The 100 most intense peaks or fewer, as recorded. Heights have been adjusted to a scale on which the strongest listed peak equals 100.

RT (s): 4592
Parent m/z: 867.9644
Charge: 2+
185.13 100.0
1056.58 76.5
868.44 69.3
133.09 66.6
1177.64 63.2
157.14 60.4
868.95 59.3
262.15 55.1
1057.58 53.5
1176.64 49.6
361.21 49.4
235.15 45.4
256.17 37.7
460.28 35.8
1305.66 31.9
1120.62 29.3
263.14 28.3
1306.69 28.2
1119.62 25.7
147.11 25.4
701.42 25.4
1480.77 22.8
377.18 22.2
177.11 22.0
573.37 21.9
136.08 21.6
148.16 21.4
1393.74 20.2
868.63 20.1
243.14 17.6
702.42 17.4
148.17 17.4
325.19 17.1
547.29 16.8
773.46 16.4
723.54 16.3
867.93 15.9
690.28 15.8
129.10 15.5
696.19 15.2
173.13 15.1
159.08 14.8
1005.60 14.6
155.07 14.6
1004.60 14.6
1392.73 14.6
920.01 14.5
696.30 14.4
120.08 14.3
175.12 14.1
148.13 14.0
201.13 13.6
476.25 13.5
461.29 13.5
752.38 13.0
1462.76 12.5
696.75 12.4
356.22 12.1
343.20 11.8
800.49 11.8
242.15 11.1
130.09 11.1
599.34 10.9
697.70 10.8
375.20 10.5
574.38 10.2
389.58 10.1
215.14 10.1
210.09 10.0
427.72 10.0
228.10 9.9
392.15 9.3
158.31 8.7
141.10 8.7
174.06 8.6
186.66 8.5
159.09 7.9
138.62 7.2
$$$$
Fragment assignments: 147.11 is y_1 +K; 361.21 is y_3 +VD; 460.28 is y_4 +V; 573.37 is y_5 +L; 701.42 is y_6 +Q; 800.49 is y_7 +V; 1004.60 is y_9 +GF; 1119.62 is y_10 +N(deam); 1176.64 is y_11 +G; 1305.66 is y_12 +E; 1392.73 is y_13 +S; 185.13 is b_2 +AL; 256.17 is b_3 +A; 343.20 is b_4 +S; 129.10 is y_1-H2O; 130.09 is y_1-NH3; 325.19 is b_4-H2O; 157.14 is a_2; 375.20 is int FVQ; 120.08 is imm. F; 461.29 is y_4 13C; 574.38 is y_5 13C; 702.42 is y_6 13C; 1005.60 is y_9 13C; 1177.64 is y_11 13C; 1393.74 is y_13 13C
ID: ALASSEGN(deam)GFVQLVVDK
ID confidence: confident, 99%
Modified residues: deamidation on N8; Elemental formula: C76H123N19O27; Monoisotopic mass: 1733.8836 Da; Order taken from the database: A1-L2, G9-F10, V15-D16

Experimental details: Digestion of the proteins employed trypsin. The fragmentation method was HCD, and the measurements were made on Orbitrap Fusion.